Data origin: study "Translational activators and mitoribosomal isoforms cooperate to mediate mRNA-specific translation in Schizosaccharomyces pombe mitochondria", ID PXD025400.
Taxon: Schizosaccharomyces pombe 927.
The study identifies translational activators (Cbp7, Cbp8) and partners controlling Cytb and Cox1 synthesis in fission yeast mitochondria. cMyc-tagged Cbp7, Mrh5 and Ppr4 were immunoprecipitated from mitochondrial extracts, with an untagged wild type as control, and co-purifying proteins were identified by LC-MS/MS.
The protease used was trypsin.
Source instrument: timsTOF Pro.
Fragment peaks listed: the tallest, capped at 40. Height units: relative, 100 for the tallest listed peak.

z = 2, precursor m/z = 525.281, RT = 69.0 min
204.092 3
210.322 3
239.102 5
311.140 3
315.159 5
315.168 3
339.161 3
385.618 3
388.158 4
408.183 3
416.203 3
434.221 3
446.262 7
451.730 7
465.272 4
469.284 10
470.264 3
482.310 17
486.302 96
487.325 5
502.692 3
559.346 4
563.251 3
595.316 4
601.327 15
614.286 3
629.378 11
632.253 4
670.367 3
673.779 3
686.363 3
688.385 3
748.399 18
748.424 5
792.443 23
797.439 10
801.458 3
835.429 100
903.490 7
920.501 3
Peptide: TISFDPLTR [confident, 99%]
Modifications: none; Molecular formula: C47H76N12O15; Calculated monoisotopic mass: 1048.5553 Da; Protein match: Putative ERAD-associated E3 ubiquitin-protein ligase component (SPBC28F2.08c, Q9USV0); Species: Schizosaccharomyces pombe; Measured neutral mass: 1048.547 Da; Stretches of unproven order: T1-I2, P6-R9
Peak annotations:
y7 835.429
y4 486.302
y6 748.399
y5 601.327
y4-NH3 469.284
Probably co-isolated: MQYFPIPR/2 at m/z 526.27, with y4 482.310, y5 629.378, y6 792.443, y7 920.501